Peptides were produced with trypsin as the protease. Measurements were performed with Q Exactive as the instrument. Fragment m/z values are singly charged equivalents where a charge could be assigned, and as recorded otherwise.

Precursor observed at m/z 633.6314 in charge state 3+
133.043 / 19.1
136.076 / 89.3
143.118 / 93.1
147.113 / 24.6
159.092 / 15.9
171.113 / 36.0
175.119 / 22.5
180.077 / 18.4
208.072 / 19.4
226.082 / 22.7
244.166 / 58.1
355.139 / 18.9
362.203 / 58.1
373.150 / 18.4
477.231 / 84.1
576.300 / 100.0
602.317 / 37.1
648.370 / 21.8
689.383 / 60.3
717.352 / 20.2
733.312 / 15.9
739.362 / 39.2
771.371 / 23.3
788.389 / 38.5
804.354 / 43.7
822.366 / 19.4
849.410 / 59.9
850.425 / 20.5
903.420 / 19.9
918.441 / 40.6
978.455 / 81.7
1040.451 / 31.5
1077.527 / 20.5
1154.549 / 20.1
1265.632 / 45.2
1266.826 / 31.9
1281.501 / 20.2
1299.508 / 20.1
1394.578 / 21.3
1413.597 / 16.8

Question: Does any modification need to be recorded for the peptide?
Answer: Yes, this peptide carries carbamidomethylation on C12.

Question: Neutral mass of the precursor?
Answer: 1897.872 Da = 3 × (m/z − 1.00728).

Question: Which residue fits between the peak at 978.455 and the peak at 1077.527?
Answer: Gap of 99.072 observed, consistent with residue mass 99.068 for valine (V).

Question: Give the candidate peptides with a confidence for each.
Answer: {"AVGYDSAGTVEC(+57.02)LVDSQK": "99%"}

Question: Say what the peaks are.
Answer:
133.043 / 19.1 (imm C(cam))
136.076 / 89.3 (imm Y)
143.118 / 93.1 (a2)
147.113 / 24.6 (y1)
159.092 / 15.9 (n/a)
171.113 / 36.0 (b2)
175.119 / 22.5 (n/a)
180.077 / 18.4 (n/a)
208.072 / 19.4 (n/a)
226.082 / 22.7 (n/a)
244.166 / 58.1 (n/a)
355.139 / 18.9 (n/a)
362.203 / 58.1 (y3)
373.150 / 18.4 (n/a)
477.231 / 84.1 (y4)
576.300 / 100.0 (y5)
602.317 / 37.1 (n/a)
648.370 / 21.8 (n/a)
689.383 / 60.3 (y6)
717.352 / 20.2 (n/a)
733.312 / 15.9 (n/a)
739.362 / 39.2 (n/a)
771.371 / 23.3 (n/a)
788.389 / 38.5 (n/a)
804.354 / 43.7 (b9-H2O)
822.366 / 19.4 (b9)
849.410 / 59.9 (y7)
850.425 / 20.5 (n/a)
903.420 / 19.9 (b10-H2O)
918.441 / 40.6 (n/a)
978.455 / 81.7 (y8)
1040.451 / 31.5 (n/a)
1077.527 / 20.5 (y9)
1154.549 / 20.1 (n/a)
1265.632 / 45.2 (n/a)
1266.826 / 31.9 (n/a)
1281.501 / 20.2 (n/a)
1299.508 / 20.1 (n/a)
1394.578 / 21.3 (n/a)
1413.597 / 16.8 (n/a)

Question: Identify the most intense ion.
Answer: At m/z 576.300: y5, corresponding to the last 5 residues (VDSQK), charge 1+.

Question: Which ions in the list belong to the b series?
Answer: b2 and b9.

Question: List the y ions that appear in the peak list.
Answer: y1, y3, y4, y5, y6, y7, y8 and y9.

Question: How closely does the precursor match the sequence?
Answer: m/z calculated: 633.6315. Resulting error: -0.2 ppm.